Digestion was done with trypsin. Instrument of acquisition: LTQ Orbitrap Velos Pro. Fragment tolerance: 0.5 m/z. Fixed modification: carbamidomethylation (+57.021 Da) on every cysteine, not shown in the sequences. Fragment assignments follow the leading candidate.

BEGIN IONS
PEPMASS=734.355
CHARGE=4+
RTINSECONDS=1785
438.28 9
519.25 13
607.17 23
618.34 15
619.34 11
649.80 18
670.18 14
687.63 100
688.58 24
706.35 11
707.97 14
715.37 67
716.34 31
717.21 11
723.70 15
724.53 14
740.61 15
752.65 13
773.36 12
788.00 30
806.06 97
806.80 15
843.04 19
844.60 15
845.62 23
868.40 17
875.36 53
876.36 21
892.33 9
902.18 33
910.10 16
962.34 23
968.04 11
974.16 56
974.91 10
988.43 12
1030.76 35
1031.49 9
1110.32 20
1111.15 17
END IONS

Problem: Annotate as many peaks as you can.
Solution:
438.28	y8++
519.25	y5
618.34	y6
687.63	b21+++
715.37	y7
716.34	y7 iso1
752.65	b16++
773.36	b23+++
788.00	b17++
806.06	b24+++
845.62	b18++
868.40	b26+++
875.36	y8
876.36	y8 iso1
902.18	y18++
910.10	b19++
974.16	b20++
988.43	y9
1030.76	b21++

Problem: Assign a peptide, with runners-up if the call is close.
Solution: SLHLAAFHPTGTAAAGADEQLCPVDATGR, 90%

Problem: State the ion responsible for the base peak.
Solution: The ion at m/z 687.63 is b21+++, corresponding to the first 21 residues (SLHLAAFHPTGTAAAGADEQL), charge 3+.

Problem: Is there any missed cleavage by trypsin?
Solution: Missed cleavages: none.

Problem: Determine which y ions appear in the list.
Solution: y5, y6, y7, y8, y9 and y18.

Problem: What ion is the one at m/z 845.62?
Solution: Identity of m/z 845.62: b18++ - the first 18 residues (SLHLAAFHPTGTAAAGAD), charge 2+.